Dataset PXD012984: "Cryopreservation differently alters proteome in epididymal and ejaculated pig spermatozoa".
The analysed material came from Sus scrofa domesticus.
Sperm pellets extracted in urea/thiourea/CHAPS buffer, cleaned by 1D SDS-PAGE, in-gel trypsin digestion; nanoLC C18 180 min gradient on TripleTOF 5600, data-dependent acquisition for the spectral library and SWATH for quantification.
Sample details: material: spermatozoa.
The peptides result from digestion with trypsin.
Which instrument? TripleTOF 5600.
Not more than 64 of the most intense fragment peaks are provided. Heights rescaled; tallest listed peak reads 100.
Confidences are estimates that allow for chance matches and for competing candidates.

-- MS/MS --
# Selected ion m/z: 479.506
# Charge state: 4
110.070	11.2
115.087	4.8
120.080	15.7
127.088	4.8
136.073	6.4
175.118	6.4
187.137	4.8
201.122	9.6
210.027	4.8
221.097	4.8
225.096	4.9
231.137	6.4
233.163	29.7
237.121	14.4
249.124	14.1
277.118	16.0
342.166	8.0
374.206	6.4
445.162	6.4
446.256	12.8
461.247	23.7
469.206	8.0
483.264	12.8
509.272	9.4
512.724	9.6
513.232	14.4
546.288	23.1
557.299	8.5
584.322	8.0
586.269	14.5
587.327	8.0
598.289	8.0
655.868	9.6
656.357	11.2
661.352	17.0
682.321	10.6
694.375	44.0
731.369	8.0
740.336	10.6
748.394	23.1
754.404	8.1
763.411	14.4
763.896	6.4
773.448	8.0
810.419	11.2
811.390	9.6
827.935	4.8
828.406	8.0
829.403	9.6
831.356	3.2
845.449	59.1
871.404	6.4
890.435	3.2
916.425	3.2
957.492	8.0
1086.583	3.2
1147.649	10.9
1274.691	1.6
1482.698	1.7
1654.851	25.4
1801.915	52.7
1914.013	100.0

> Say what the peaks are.
175.118 [y1+ +R]; 461.247 [y4+ +SQA]; 661.352 [y6+ +SL]; 748.394 [y7+ +S]; 845.449 [y8+ +P]; 587.327 [y11++ +SLK]; 655.868 [y12++ +H]; 763.411 [y14++ +SQ]; 509.272 [y14+++]; 1654.851 [y15+ +E]; 827.935 [y15++]; 1801.915 [y16+ +F]; 584.322 [b10++]; 557.299 [b15+++]; 731.369 [y7-NH3+]; 828.406 [y8-NH3+]; 754.404 [y14-H2O++]; 233.163 [a2+]; 201.122 [internal-SL]; 225.096 [internal-HS]; 249.124 [internal-FE-CO]; 277.118 [internal-FE]; 110.070 [immonium H]; 120.080 [immonium F]

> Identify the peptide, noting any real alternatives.
#1 IFESQHSLKPSSLSQAR	0.99

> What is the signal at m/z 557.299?
It is b15+++ at m/z 557.299: the first 15 residues (IFESQHSLKPSSLSQ), charge 3+.